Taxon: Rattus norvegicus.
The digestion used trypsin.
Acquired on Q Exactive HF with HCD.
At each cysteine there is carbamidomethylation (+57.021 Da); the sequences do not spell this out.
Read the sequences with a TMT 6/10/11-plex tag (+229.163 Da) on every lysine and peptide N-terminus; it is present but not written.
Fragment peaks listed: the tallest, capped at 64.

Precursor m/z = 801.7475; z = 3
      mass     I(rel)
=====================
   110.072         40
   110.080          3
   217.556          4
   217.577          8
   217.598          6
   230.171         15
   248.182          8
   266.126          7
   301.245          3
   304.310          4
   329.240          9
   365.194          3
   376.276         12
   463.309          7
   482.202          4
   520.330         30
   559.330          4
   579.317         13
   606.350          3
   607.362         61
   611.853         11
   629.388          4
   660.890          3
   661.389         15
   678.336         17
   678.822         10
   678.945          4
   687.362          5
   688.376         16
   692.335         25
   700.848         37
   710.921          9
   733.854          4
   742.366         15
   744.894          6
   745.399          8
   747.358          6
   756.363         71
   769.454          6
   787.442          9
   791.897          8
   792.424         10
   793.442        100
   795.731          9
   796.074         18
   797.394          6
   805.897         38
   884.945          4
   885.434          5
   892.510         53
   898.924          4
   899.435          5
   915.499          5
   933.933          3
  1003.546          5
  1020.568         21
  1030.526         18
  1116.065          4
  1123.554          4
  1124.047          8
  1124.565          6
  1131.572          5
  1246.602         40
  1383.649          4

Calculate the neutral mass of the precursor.
Take the m/z, subtract 1.00728, multiply what remains by 3, and you get 2402.221 Da.

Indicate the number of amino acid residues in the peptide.
17 residues in total.

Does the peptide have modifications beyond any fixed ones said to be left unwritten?
No modification to report.

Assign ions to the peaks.
- 110.07: imm H
- 230.17: cleaved tag
- 266.13: HQ internal
- 301.25: a1
- 329.24: b1
- 365.19: HQV internal
- 376.28: y1
- 463.31: y2
- 482.20: TDHQ internal
- 520.33: y3
- 559.33: b3
- 579.32: y8^2
- 607.36: y4
- 687.36: y10^2
- 688.38: b4
- 692.34: b10^2
- 747.36: b11-18^2
- 756.36: b11^2
- 787.44: b5
- 793.44: y5
- 796.07: precursor-17^3
- 805.90: b12^2
- 892.51: y6
- 915.50: b6
- 933.93: b14-17^2
- 1003.55: y7-17
- 1020.57: y7
- 1030.53: b7
- 1131.57: b8
- 1246.60: b9
- 1383.65: b10

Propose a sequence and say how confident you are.
VTEEVQDTDHQVWSGSK, 0.99

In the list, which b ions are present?
b1, b3, b4, b5, b6, b7, b8, b9, b10, b11 and b12.

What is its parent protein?
Protein OS-9 (Os9, Q5RKH6), residues 272 to 288.

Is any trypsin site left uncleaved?
It has none.

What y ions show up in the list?
y1, y2, y3, y4, y5, y6, y7, y8 and y10.